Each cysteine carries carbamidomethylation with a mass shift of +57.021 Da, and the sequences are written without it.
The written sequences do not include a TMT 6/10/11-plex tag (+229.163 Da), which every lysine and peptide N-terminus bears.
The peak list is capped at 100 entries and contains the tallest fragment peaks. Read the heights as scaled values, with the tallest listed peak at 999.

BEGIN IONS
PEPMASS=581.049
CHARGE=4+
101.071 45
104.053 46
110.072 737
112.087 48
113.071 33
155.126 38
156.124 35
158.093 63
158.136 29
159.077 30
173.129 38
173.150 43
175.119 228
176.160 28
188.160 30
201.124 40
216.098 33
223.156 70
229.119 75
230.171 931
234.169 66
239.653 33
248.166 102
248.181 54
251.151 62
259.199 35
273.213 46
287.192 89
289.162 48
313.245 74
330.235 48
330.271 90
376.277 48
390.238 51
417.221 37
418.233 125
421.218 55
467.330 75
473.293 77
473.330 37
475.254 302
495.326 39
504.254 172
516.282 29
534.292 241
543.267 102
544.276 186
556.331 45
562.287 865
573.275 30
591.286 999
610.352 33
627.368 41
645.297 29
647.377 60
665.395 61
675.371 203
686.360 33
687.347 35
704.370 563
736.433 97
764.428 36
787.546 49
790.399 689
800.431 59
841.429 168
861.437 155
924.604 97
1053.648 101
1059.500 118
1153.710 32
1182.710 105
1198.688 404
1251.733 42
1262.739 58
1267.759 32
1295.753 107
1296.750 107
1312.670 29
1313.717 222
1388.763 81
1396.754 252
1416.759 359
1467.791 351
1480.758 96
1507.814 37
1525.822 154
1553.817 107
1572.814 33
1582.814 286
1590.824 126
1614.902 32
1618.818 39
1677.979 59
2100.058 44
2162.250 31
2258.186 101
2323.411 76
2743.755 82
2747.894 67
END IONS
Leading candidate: GMGSLDAM(+15.99)DKHLSSQNR
Estimated probability: 0.99
Modifications: oxidation on M8; Elemental formula: C89[13C]8H163N27[15N]2O32S2; Calculated monoisotopic mass: 2320.1669 Da; Matched intensity: 76%; Bonds covered: 16 of 16; Species: Homo sapiens
Fragment ions: 591.29 -> y(5); 230.17 -> tag ion; 562.29 -> b(4); 110.07 -> immonium H; 790.40 -> b(6); 704.37 -> y(6); 1198.69 -> y(8); 1416.76 -> b(10)-CH4SO; 1467.79 -> y(11)-CH4SO; 475.25 -> b(3); 1582.81 -> y(12)-CH4SO; 1396.75 -> y(10)-CH4SO; 534.29 -> a(4); 175.12 -> y(1); 1313.72 -> y(9); 675.37 -> b(5); 544.28 -> b(4)-H2O; 504.25 -> y(4); 841.43 -> y(7); 861.44 -> b(7); 418.23 -> b(2); 1059.50 -> b(9)-CH4SO; 1553.82 -> b(11)-CH4SO; 1480.76 -> b(10); 287.19 -> b(1); 473.29 -> int DK; 229.12 -> int LD; 467.33 -> int KH-CO; 223.16 -> int HL-CO; 158.09 -> y(1)-NH3; 251.15 -> int HL; 647.38 -> a(5); 421.22 -> y(7) 2+; 390.24 -> a(2); 112.09 -> immonium R-NH3; 289.16 -> y(2); 104.05 -> immonium M; 101.07 -> immonium Q; 201.12 -> int SL; 495.33 -> int KH; 173.13 -> int SL-CO; 417.22 -> y(3); 687.35 -> y(6)-NH3; 259.20 -> a(1); 610.35 -> int DKH; 686.36 -> y(6)-H2O; 216.10 -> int SQ; 573.28 -> y(5)-H2O

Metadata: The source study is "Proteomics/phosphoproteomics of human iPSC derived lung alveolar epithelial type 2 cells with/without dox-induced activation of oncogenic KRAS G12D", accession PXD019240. Organism: Homo sapiens. Sample details: strain: iPSC line with NKX2-1 GFP and SFTPC tdTomato reporters; material: iPSC-derived alveolar epithelial type 2 cells; genotype: doxycycline-inducible KRAS G12D in AAVS1; extract: whole proteome; tmt mix: doxycycline vs vehicle. The digestion used trypsin. Instrument for these spectra: Q Exactive HF-X. Processing: isotope clusters collapsed and converted to charge 1; other peaks left as measured.